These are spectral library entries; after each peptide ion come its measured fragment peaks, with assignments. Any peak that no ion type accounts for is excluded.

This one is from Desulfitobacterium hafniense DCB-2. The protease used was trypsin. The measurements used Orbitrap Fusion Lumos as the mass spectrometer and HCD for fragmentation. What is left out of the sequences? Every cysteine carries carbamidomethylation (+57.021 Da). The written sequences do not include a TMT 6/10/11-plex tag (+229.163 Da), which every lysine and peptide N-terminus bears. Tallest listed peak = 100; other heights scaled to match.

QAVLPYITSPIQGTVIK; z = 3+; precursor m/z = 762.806
157.10: 3 (SP-CO internal)
183.15: 25 (LP-CO internal)
185.09: 3 (SP internal)
186.09: 4 (QG internal)
211.15: 10 (LP internal)
215.14: 3 (IT internal)
230.17: 16 (whole tag)
233.13: 10 (PY-CO internal)
261.12: 11 (PY internal)
298.18: 3 (SPI internal)
330.24: 5 (a1)
339.20: 9 (PIQ internal)
358.23: 11 (b1)
374.21: 4 (LPY internal)
376.28: 33 (y1)
429.27: 27 (b2)
489.36: 40 (y2)
500.34: 10 (a3)
528.34: 57 (b3)
588.43: 9 (y3)
641.42: 100 (b4)
689.48: 8 (y4)
728.49: 3 (y5-H2O)
738.48: 5 (b5)
746.50: 31 (y5)
856.55: 6 (y6-H2O)
857.54: 9 (y6-NH3)
873.54: 8 (a6)
874.56: 16 (y6)
901.54: 34 (b6)
987.64: 7 (y7)
1014.62: 6 (b7)
1067.68: 3 (y8-NH3)
1084.70: 14 (y8)
1115.67: 4 (b8)
1184.70: 4 (b9-H2O)
Confidence: 0.99

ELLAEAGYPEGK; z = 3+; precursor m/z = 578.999
102.06: 5 (immonium E)
136.08: 83 (immonium Y)
173.09: 1 (AE-CO internal)
183.08: 3 (AE-H2O internal)
199.11: 19 (PE-CO internal)
201.09: 6 (AE internal)
227.10: 10 (PE internal)
230.17: 18 (whole tag)
284.13: 1 (PEG internal)
321.20: 3 (y4-H2O^2+)
330.20: 33 (y4^2+)
331.22: 5 (a1)
359.22: 21 (b1)
376.28: 7 (y1)
433.30: 71 (y2)
444.31: 6 (a2)
472.30: 36 (b2)
544.33: 7 (y3-H2O)
557.39: 6 (a3)
562.35: 64 (y3)
585.39: 56 (b3)
628.43: 3 (a4)
641.39: 3 (y4-H2O)
656.42: 56 (b4)
659.40: 100 (y4)
757.47: 10 (a5)
785.47: 70 (b5)
822.46: 2 (y5)
828.51: 3 (a6)
856.51: 29 (b6)
879.49: 2 (y6)
885.53: 2 (a7)
895.52: 2 (b7-H2O)
913.53: 65 (b7)
1048.60: 7 (a8)
1076.59: 3 (b8)
Confidence: 0.99